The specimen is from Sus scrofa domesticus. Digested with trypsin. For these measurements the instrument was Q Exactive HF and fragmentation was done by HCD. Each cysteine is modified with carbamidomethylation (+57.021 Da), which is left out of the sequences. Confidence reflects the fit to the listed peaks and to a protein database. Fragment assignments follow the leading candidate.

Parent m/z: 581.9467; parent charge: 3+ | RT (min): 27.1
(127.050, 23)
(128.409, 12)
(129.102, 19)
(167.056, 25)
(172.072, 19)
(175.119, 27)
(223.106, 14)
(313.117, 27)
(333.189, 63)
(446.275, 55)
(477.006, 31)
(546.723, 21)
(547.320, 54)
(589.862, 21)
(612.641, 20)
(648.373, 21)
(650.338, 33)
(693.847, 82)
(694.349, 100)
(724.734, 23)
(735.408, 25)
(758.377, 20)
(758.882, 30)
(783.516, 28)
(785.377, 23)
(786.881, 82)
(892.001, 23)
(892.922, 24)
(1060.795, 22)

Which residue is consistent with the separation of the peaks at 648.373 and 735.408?
The distance between the peaks is 87.035, which fits the residue mass of serine (S), 87.032.

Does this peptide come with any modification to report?
Modifications to report: none.

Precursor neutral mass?
Multiplying (m/z − 1.00728) by 3 gives a neutral mass of 1742.818 Da.

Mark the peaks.
175.119 = y1 | 333.189 = y3 | 446.275 = y4 | 547.320 = y5 | 648.373 = y6 | 735.408 = y7 | 650.338 = y12^2 | 693.847 = y13^2 | 758.377 = y14^2 | 786.881 = y15^2 | 172.072 = b2 | 694.349 = y13^2 isotope | 758.882 = y14^2 isotope

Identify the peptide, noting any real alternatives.
GNGESYRGTSSTTITGR [99%]

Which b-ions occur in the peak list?
b2.

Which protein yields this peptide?
Plasminogen (PLG, P06867), residues 380 to 396; the same sequence is also encoded elsewhere (other genes: 25).

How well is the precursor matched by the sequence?
theoretical_mz=581.9467; error=0.0 ppm.